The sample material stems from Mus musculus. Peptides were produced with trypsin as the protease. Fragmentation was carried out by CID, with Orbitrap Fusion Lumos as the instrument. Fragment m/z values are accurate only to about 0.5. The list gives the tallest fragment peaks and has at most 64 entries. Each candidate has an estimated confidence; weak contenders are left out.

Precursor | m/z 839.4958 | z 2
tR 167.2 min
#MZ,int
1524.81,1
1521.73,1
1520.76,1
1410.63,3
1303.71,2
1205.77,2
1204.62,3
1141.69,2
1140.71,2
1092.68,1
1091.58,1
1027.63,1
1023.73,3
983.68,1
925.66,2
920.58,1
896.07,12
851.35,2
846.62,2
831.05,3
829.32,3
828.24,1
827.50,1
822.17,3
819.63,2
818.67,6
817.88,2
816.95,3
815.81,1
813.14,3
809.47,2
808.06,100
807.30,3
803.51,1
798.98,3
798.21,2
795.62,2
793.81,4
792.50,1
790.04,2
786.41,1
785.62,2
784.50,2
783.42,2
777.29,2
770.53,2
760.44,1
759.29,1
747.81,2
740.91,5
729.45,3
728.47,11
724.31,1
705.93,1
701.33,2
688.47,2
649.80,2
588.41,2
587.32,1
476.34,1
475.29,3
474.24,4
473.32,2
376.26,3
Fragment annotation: [(376.26, "y1 +K[TMT6plex]"), (701.33, "y4 +LIV"), (1204.62, "y9"), (474.24, "b2 +[TMT6plex]-ED"), (1205.77, "y9 isotope")]
Suggested sequence: [TMT6plex]-EDLTAAM[Oxidation]LIVK[TMT6plex] (high, 90%)
Formula: C69[13C]8H134N14[15N]2O22S
Calculated monoisotopic mass: 1676.9788 Da
Explained intensity: 6%
Cleavages seen: 3 of 10
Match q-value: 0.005
Protein: Alpha-2-macroglobulin-P (A2m, Q6GQT1)
Location: 1226-1236
Protein's organism: Mus musculus
Measured neutral mass: 1676.977 Da